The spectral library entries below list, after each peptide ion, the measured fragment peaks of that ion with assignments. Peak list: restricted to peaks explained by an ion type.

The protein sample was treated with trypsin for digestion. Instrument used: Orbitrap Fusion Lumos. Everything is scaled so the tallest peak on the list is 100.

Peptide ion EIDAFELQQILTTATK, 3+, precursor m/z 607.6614
147.113 13 y1
215.139 55 a2
219.113 10 int. AF
225.124 25 b2-H2O
242.150 19 int. LQ
243.134 11 b2
248.161 20 y2
249.123 8 int. FE-CO
257.124 8 int. QQ
277.119 32 int. FE
319.198 16 y3
334.140 12 int. DAF
340.151 43 b3-H2O
348.155 9 int. AFE
411.189 38 b4-H2O
420.246 28 y4
429.198 13 b4
429.260 10 y8-H2O++
463.183 22 int. DAFE
493.286 10 y9-H2O++
521.295 54 y5
558.256 18 b5-H2O
576.270 18 b5
616.366 9 y6-H2O
634.378 100 y6
687.302 13 b6-H2O
705.313 24 b6
747.463 46 y7
818.396 8 b7
857.516 10 y8-H2O
858.497 21 y8-NH3
875.520 41 y8
986.553 15 y9-NH3
1003.574 15 y9
Estimated probability: 0.99

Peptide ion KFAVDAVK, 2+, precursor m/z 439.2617
120.080 64 imm F
129.102 100 y1-H2O
130.086 25 y1-NH3
147.112 35 y1
286.140 13 int. AVD
317.218 12 y3
357.177 21 int. AVDA
432.247 10 y4
602.348 29 y6
632.339 12 b6
749.417 34 y7
Estimated probability: 0.99

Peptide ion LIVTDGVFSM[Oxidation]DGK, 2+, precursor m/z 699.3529
129.102 40 y1-H2O
130.086 10 y1-NH3
147.113 22 y1
173.129 11 int. VT-CO
187.108 11 y2-NH3
199.181 100 a2
201.124 24 int. VT
204.135 9 y2
217.082 9 int. TD
227.176 76 b2
326.246 8 b3
489.232 12 y5-CH4SO
553.231 21 y5
636.302 19 y6-CH4SO
667.360 9 precursor-CH4SO++
792.393 20 y8-CH4SO
856.397 28 y8
907.420 17 y9-CH4SO
971.423 26 y9
1072.475 34 y10
1107.539 28 y11-CH4SO
1171.538 34 y11
Estimated probability: 0.99

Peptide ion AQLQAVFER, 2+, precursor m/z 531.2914
102.055 7 imm E
120.081 29 imm F
175.119 39 y1
183.077 27 b2-NH3
200.104 67 b2
242.150 10 int. QL
304.164 7 y2
313.188 12 b3
451.231 16 y3
487.264 19 y8-NH3++
522.289 13 precursor-H2O++
550.300 16 y4
621.337 59 y5
732.369 14 y6-NH3
749.395 56 y6
862.480 100 y7
973.510 10 y8-NH3
Estimated probability: 0.99

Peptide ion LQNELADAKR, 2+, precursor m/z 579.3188
175.119 23 y1
214.154 9 a2
225.124 13 b2-NH3
242.150 17 b2
374.252 18 y3
513.772 10 y9-H2O++
514.268 11 y9-NH3++
560.320 26 y5
673.398 25 y6
802.449 16 y7
899.466 11 y8-NH3
916.487 100 y8
Estimated probability: 0.99